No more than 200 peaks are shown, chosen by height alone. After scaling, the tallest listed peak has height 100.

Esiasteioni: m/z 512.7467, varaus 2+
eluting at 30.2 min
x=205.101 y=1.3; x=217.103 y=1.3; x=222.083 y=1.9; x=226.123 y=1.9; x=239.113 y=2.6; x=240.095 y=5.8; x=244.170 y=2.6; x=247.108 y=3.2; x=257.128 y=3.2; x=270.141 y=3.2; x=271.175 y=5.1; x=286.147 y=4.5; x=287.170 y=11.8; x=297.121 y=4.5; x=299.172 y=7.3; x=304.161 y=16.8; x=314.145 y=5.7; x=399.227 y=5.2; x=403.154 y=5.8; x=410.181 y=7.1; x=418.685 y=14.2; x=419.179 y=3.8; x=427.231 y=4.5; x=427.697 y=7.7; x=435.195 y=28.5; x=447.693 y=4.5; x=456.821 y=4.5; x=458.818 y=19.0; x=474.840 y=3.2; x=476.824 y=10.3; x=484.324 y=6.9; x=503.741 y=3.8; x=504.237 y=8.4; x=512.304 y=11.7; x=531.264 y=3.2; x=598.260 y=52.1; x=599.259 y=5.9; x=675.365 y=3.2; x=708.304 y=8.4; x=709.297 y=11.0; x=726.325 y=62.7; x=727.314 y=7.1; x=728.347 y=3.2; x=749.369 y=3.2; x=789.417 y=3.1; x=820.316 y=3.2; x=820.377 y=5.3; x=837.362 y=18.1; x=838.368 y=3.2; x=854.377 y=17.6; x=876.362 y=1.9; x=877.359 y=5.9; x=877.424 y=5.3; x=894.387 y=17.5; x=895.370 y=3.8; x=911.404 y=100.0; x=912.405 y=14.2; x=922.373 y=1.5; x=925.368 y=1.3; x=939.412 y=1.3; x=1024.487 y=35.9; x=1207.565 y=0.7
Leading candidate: LGQQYMER (99%)
Modified residues: none
Molecular formula: C43H69N13O14S
Calculated mass: 1023.4808 Da
Cleavages seen: 6 of 7
From protein: MHC class I antigen (Onmy-UBA, Q7YP07)
Residues: 70-77
Organism: Oncorhynchus mykiss
Observed mass: 1023.479 Da
Order not fixed by the main ion series: E7-R8
Ion assignments: a3 271.175 | y2-H2O 286.147 | b3 299.172 | y2 304.161 | internal GQQ 314.145 | y6-H2O^2 418.685 | y6-NH3^2 419.179 | b4 427.231 | y6^2 427.697 | y3 435.195 | y7-NH3^2 447.693 | precursor-H2O^2 503.741 | precursor-NH3^2 504.237 | y4 598.260 | y4 iso1 599.259 | y5-H2O 708.304 | y5-NH3 709.297 | y5 726.325 | y6-NH3 837.362 | y6-NH3 iso1 838.368 | y6 854.377 | y7-NH3 894.387 | y7 911.404 | y7 iso1 912.405 | precursor 1024.487

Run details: Sample species: Oncorhynchus mykiss. Sample details: material: posterior intestinal mucosa; treatment: mock exposure (sterile tryptic soya broth); time: 3 days post exposure; extract: FASP tryptic digest. Proteins were proteolysed with trypsin. Acquired on TripleTOF 5600.